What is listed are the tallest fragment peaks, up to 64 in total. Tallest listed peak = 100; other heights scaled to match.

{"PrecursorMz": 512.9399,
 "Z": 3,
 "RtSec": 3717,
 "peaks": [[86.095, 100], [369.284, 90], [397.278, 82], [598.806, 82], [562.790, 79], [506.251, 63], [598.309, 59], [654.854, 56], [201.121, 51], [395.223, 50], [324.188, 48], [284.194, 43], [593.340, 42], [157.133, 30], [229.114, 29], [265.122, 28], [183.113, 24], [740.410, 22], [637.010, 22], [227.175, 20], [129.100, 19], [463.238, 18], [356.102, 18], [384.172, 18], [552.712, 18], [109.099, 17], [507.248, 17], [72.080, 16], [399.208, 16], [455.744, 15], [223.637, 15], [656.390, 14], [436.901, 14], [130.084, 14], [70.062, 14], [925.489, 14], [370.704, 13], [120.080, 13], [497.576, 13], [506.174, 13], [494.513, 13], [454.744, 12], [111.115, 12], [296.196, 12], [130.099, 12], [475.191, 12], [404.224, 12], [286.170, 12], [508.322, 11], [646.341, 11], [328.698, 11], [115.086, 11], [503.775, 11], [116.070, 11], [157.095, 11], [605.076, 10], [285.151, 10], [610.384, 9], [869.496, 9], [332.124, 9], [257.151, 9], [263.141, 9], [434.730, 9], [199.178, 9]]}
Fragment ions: {"y6": 656.390, "y6(2+)": 328.698, "y8(2+)": 454.744, "y9(2+)": 506.251, "y10(2+)": 562.790, "y11(2+)": 598.309, "y11(3+)": 399.208, "y12(2+)": 654.854, "y12(3+)": 436.901, "b2": 229.114, "y1-17": 130.084, "y12-17(2+)": 646.341, "b3-18": 324.188, "b4-18": 395.223, "b5-18": 508.322, "a2": 201.121, "internal IL-28": 199.178, "internal IL": 227.175, "internal VLA": 284.194, "internal LCD": 332.124, "internal CDH": 356.102, "internal VLAL": 397.278, "imm(P)": 70.062, "imm(V)": 72.080, "imm(L/I)": 86.095, "y11(2+)+i": 598.806}
Putative peptide: EVLALCDHPAILDK (confidence 80%)
Measured neutral mass: 1535.798 Da

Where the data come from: The sample material stems from Morus alba. Sample conditions: material: suspension culture cells; extract: total protein, phenol extraction, tryptic digest. Peptides were produced with trypsin as the protease. Run on 6550 iFunnel Q-TOF LC/MS, fragmented with CID.